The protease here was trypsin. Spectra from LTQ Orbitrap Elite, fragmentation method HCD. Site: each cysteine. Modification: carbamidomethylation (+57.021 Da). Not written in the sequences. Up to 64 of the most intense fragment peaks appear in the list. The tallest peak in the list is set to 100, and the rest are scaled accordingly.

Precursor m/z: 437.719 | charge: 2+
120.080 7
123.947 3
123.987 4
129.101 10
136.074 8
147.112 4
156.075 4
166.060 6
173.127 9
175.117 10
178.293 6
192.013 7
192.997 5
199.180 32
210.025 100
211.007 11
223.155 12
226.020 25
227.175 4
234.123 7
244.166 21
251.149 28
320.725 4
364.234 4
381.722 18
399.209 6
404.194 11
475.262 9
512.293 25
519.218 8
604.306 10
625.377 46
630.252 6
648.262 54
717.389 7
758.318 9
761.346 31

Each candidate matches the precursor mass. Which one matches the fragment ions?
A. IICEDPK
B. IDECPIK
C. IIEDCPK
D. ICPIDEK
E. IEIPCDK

Option C: IIEDCPK.

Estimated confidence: 99%
Annotated peaks: y_1 at 147.112; y_2 at 244.166; y_3 at 404.194; y_4 at 519.218; y_5 at 648.262; y_6 at 761.346; b_2 at 227.175; y_1-H2O at 129.101; y_5-H2O at 630.252; a_2 at 199.180